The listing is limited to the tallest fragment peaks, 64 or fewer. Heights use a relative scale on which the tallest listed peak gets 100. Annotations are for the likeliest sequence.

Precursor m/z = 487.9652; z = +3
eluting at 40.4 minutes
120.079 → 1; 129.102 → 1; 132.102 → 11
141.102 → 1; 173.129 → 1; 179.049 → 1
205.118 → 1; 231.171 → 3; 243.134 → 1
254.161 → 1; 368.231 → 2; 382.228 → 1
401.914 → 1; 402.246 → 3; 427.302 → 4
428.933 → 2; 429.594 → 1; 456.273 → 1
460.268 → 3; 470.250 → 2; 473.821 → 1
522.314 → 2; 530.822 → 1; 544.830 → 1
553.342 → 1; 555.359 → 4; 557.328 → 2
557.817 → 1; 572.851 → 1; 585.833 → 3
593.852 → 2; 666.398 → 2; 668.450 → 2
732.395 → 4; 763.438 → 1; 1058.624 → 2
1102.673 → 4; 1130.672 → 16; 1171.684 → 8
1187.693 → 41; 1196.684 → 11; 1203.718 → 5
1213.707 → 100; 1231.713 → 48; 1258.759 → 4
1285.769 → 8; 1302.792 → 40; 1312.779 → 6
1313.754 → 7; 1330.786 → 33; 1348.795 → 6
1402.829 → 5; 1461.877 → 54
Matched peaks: y1 +L 132.102, y2 +V 231.171, b2 +RP 254.161, b9 1130.672, b10 +T 1231.713, b11 +V 1330.786, b9-NH3^2 557.328, b10-H2O 1213.707, b11-H2O 1312.779, b11-NH3 1313.754, a9 1102.673, a10 1203.718, a11 1302.792, precursor 1461.877
Sequence: RPRPRPLWATVL (very likely)
Modified residues: none; Precursor error: +0.6 ppm; Bond coverage: 4 of 11; Source protein: Integrin beta-3 (ITGB3, P05106); Protein's organism: Homo sapiens

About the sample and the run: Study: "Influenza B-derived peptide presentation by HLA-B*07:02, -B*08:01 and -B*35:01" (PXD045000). The sample originates from Homo sapiens. The sample: strain: C1R.B*07:02; material: B-lymphoblastoid cells; genotype: transfected with HLA-B*07:02; treatment: uninfected; extract: HLA class I peptides immunopurified with W6/32 antibody; fraction: pool 4. There was no protease digestion in this experiment. The instrument was Q Exactive.